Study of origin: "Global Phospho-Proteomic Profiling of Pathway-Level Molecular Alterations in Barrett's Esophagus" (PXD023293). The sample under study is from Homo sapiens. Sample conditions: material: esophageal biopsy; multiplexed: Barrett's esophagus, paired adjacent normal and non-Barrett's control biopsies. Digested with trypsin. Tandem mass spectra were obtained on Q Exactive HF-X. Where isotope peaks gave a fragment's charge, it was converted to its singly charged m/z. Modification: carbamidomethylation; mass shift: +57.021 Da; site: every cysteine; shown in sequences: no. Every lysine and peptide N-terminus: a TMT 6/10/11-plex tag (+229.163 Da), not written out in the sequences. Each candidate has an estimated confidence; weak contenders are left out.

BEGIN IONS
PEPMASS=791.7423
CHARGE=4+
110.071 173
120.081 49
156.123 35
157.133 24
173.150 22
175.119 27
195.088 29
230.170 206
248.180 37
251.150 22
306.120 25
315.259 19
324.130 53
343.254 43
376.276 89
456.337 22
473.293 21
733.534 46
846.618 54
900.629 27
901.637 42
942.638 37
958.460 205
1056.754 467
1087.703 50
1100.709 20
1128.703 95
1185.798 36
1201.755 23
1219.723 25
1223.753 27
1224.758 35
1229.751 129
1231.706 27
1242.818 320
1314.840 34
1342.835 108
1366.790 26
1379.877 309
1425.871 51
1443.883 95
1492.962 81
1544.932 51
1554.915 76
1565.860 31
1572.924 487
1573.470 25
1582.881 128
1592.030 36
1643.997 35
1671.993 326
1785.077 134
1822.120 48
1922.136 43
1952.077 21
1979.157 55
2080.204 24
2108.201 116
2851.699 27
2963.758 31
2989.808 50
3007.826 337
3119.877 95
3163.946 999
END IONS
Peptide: LIKEGETITEVIHGEPIIKK, 0.99
Modifications: only the fixed ones
Chemical formula: C134[13C]16H255N29[15N]4O39
Matched intensity: 78%
Backbone bonds with an ion: 16 of 19
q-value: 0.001
From protein: Periostin (POSTN, Q15063)
Position in protein: 713-732
Taxon: Homo sapiens
Observed mass: 3162.940 Da
Fragment annotation: 3163.946 parent; 1572.924 b(10); 1056.754 y(5); 1671.993 b(11); 1242.818 y(7); 1379.877 y(8); 230.170 whole tag; 110.071 immonium H; 1785.077 b(12); 1229.751 b(7); 2108.201 b(15); 1342.835 b(8); 1128.703 b(6); 1443.883 b(9); 376.276 y(1); 1492.962 y(9); 1554.915 b(10)-H2O; 1979.157 b(14); 846.618 y(3); 324.130 internal-HGE; 1544.932 a(10); 1425.871 b(9)-H2O; 1822.120 y(12); 733.534 y(2); 343.254 b(1); 1922.136 b(13); 942.638 b(4); 1185.798 y(6); 1592.030 y(10); 1643.997 a(11); 1314.840 a(8); 195.088 internal-HG; 306.120 internal-HGE-H2O; 2080.204 a(15); 1201.755 a(7); 251.150 internal-IH; 456.337 b(2); 1100.709 a(6); 315.259 a(1)